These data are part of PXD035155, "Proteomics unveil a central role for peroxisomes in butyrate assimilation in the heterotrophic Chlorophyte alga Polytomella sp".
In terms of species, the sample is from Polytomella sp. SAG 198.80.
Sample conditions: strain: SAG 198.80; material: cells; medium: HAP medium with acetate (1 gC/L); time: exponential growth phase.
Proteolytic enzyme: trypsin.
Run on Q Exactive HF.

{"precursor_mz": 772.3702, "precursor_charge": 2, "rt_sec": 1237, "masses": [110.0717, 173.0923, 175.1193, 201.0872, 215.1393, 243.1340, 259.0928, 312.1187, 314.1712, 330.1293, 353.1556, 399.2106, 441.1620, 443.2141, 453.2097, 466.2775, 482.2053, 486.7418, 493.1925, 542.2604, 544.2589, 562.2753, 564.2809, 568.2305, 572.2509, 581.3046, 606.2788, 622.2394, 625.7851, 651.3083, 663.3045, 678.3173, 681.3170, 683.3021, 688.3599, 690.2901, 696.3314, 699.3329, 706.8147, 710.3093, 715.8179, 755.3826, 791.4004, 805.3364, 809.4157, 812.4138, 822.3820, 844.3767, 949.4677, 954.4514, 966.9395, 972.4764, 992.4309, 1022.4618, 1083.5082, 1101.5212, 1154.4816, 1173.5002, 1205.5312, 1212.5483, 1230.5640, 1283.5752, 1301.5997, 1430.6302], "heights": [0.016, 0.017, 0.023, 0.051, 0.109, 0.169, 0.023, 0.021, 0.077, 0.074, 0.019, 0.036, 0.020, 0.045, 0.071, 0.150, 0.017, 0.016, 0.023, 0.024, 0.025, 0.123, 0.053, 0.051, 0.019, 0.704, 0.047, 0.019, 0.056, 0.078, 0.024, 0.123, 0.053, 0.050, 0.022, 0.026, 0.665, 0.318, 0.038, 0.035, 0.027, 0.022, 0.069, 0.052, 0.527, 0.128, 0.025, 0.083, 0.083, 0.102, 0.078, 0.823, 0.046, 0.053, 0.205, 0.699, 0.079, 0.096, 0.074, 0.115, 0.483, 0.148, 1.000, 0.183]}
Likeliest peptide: LEAEEYLN[Deamidated]DRYK 99%
Mods: deamidation on N8 | Formula: C68H102N16O25 | Precursor mass error: +3.7 ppm | Bonds covered: 8 of 11 | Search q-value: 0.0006
Fragment matches: internal EA-CO = 173.0923; internal EA = 201.0872; a2 = 215.1393; b2 = 243.1340; internal EE = 259.0928; internal EAE-H2O = 312.1187; b3 = 314.1712; internal EAE = 330.1293; b4 = 443.2141; y3 = 466.2775; y7++ = 486.7418; internal AEEY = 493.1925; y8-H2O++ = 542.2604; a5 = 544.2589; y4-NH3 = 564.2809; b5 = 572.2509; y4 = 581.3046; y10++ = 651.3083; y5-H2O = 678.3173; y5 = 696.3314; y11-H2O++ = 706.8147; y6-H2O = 791.4004; y6 = 809.4157; y7 = 972.4764; y8-H2O = 1083.5082; y8 = 1101.5212; y9-H2O = 1212.5483; y9 = 1230.5640; y10 = 1301.5997